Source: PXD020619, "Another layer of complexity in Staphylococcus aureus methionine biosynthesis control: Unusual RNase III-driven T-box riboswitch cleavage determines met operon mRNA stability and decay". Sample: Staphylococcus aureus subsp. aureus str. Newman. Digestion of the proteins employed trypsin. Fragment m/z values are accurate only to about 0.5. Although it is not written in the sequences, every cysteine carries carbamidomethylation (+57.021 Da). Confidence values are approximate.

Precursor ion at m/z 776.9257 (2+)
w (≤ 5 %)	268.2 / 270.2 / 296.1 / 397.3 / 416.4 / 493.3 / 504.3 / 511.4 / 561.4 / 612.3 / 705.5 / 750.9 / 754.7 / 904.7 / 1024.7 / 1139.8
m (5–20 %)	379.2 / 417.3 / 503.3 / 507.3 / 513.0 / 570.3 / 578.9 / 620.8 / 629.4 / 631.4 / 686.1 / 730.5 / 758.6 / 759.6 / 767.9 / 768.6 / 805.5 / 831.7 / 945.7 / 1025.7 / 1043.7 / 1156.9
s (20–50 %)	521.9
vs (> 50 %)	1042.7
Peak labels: a3 at 268.2, b3 at 296.1, b4-H2O at 379.2, b4 at 397.3, y3 at 416.4, b5-H2O at 493.3, y4 at 503.3, y4 isotope at 504.3, b5 at 511.4, y9-H2O 2+ at 513.0, y9 2+ at 521.9, y10 2+ at 578.9, y11 2+ at 629.4, y5 at 631.4, y12 2+ at 686.1, b7-NH3 at 705.5, y6 at 730.5, precursor-H2O 2+ at 767.9, b8-H2O at 805.5, y7 at 831.7, b9-H2O at 904.7, y8 at 945.7, y9-H2O at 1024.7, y9-NH3 at 1025.7, y9 at 1042.7, y9 isotope at 1043.7, y10-NH3 at 1139.8, y10 at 1156.9
Matches:
#1 [Gln->pyro-Glu]-QAITNPNTVQSIKR | high
Chemical formula: C66H113N21O22
Bond coverage: 10 of 13
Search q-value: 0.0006
Taxon: Staphylococcus aureus
Order taken from the database: Q1-A2, I12-R14